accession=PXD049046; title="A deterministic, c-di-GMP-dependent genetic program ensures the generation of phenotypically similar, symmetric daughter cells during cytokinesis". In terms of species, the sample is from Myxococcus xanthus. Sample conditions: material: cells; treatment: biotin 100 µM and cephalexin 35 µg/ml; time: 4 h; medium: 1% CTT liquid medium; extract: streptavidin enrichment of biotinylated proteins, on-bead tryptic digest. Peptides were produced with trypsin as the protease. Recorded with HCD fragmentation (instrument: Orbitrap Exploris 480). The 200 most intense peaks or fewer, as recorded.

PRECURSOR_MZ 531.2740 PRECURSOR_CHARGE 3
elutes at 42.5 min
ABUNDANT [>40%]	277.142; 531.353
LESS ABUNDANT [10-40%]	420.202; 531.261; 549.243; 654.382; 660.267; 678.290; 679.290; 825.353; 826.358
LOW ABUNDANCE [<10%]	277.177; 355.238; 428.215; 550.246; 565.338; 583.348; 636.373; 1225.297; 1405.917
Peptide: QLLLDALFEEMNR
Conf.: very high, 99%
Precursor mass error: -4.6 ppm
Share of listed intensity explained: 46%
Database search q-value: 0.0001
Protein match: TetR/AcrR family transcriptional regulator (HNV28_20110, A0A7Y4IL74)
Neutral mass: 1590.800 Da
Residues whose order the peaks leave open: Q1-L3, L4-D5, M11-R13
Fragment ions:
- b3, 355.238
- y3, 420.202
- y4, 549.243
- y4 isotope, 550.246
- b5-H2O, 565.338
- b5, 583.348
- b6-H2O, 636.373
- b6, 654.382
- y5-H2O, 660.267
- y5, 678.290
- y5 isotope, 679.290
- y6, 825.353
- y6 isotope, 826.358